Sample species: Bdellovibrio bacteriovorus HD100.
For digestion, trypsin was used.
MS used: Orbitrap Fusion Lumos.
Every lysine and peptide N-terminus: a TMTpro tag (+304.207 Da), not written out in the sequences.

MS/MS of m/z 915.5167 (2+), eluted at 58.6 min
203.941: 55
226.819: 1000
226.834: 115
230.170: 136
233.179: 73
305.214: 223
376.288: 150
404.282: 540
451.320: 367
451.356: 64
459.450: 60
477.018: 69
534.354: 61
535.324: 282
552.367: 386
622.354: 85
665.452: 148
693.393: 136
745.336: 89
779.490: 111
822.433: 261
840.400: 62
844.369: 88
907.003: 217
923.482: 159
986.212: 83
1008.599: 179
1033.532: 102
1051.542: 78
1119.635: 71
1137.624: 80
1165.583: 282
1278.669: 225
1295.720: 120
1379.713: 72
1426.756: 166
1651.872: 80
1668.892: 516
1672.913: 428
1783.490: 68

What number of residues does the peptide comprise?
11 residues.

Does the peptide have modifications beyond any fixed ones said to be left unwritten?
No modification to report.

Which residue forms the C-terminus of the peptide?
Lysine, i.e. K.

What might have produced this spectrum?
VMSAETQNLTK
Est. probability: 99%

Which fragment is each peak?
305.214 → intact tag
376.288 → a1
404.282 → b1
451.320 → y1
534.354 → y2-H2O
535.324 → b2
552.367 → y2
622.354 → b3
665.452 → y3
693.393 → b4
779.490 → y4
822.433 → b5
907.003 → precursor-NH3++
923.482 → b6
1008.599 → y6
1033.532 → b7-H2O
1051.542 → b7
1119.635 → y7-H2O
1165.583 → b8
1278.669 → b9
1295.720 → y9
1379.713 → b10
1426.756 → y10

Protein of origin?
DNA recombination protein rmuC (Bd0545, Q6MQC9), residues 151 to 161.

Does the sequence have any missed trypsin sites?
The peptide contains none.

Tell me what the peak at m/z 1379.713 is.
The ion b10 accounts for m/z 1379.713: the first 10 residues (VMSAETQNLT), charge 1+.